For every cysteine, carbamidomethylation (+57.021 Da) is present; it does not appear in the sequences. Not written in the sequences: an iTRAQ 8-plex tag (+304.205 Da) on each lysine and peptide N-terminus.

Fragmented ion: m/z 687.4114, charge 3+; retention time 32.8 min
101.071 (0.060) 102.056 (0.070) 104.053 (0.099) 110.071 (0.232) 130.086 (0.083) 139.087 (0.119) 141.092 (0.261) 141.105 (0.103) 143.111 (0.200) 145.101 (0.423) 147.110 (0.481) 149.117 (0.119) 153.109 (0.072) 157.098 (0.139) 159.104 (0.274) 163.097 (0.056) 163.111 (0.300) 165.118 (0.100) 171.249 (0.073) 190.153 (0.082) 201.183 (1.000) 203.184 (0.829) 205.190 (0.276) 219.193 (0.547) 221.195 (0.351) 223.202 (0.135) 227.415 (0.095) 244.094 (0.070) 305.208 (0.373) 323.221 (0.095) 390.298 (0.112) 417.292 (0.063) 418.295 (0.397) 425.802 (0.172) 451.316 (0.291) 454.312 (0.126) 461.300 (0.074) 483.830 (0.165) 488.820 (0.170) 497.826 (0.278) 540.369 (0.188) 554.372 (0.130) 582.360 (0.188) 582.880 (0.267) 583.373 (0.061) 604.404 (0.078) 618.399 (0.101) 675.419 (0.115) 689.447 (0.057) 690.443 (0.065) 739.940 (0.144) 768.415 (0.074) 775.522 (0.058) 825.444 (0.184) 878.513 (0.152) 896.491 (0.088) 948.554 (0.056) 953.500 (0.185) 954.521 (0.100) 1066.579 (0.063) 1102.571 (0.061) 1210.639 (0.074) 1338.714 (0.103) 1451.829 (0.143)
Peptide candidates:
- IKGSLGAGGEMK	99%
Modifications: only the fixed ones | Theoretical neutral mass: 2059.2228 Da | Mass error: -5.0 ppm | Intensity explained: 30% | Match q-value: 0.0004 | Stretches of unproven order: none
Assignments:
102.056: imm(E)
104.053: imm(M)
244.094: int(GGE)
390.298: a1+
417.292: b2-NH3++
418.295: b1+
425.802: b2++
451.316: y1+
454.312: b3++
488.820: b4-H2O++
497.826: b4++
554.372: b5++
582.360: y2+
582.880: b6++
618.399: b7++
675.419: b9++
690.443: int(KGSL)
739.940: b10++
768.415: y4+
825.444: y5+
896.491: y6+
953.500: y7+
1066.579: y8+
1210.639: y10+

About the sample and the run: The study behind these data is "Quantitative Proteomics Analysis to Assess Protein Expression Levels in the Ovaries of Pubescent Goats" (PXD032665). Sampled organism(s): Capra hircus. Digestion of the proteins employed trypsin. Instrument: Q Exactive HF.